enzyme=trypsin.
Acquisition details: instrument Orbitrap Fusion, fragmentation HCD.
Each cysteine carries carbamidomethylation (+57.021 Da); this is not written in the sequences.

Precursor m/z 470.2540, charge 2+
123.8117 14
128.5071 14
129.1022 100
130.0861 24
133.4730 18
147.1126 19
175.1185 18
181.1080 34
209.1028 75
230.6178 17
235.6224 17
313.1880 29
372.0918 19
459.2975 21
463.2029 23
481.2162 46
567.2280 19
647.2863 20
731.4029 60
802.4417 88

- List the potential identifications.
  HAASNPSKK
Confidence: near certain, 99%

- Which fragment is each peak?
  147.1126: y(1)+
459.2975: y(4)+
731.4029: y(7)+
802.4417: y(8)+
209.1028: b(2)+
481.2162: b(5)+
129.1022: y(1)-H2O+
130.0861: y(1)-NH3+
463.2029: b(5)-H2O+
647.2863: b(7)-H2O+
181.1080: a(2)+
313.1880: internal PSK

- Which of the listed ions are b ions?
  b2 and b5.

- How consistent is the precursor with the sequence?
  The theoretical value, m/z 470.2540, yields a relative error of +0.1 ppm.

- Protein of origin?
  Heterogeneous nuclear ribonucleoprotein U-like protein 1 (HNRNPUL1, Q9BUJ2), residues 441 to 449.

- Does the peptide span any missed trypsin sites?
  Missed sites: 1, after K8.